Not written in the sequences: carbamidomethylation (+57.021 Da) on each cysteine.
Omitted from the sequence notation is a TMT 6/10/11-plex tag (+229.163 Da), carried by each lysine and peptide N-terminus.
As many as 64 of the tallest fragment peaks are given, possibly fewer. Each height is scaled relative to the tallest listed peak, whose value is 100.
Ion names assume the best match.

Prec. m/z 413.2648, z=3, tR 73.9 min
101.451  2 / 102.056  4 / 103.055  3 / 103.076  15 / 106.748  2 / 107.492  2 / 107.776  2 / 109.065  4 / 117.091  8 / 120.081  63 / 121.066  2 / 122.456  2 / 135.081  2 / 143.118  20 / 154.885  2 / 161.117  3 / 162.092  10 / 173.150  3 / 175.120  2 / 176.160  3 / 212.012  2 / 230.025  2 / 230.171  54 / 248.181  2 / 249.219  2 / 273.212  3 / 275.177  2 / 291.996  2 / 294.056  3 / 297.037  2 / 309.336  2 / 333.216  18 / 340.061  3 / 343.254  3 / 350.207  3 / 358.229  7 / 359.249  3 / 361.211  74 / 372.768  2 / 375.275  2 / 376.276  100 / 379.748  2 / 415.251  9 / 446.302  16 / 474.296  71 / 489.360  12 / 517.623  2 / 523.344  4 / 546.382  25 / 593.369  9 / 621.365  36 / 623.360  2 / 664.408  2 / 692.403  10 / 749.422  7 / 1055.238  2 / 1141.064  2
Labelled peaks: y1 +K at 376.276 | y2 +I at 489.360 | y3 +G at 546.382 | b1 +M at 361.211 | b2 +I at 474.296 | b3 +F at 621.365 | b4 +A at 692.403 | b5 +G at 749.422 | y1-NH3 at 359.249 | a1 at 333.216 | a2 at 446.302 | a3 at 593.369 | a4 at 664.408 | imm(F) at 120.081 | tag ion at 230.171
Peptide call: MIFAGIK
Confidence: 0.99
Other possibilities: none in contention
PTMs: only the fixed ones | Monoisotopic mass: 1236.7670 Da | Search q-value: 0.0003 | Order not shown by the fragments: none

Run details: Species of origin: Mus musculus. Sample conditions: material: skeletal muscle. Protease used: trypsin. Source instrument: Q Exactive HF.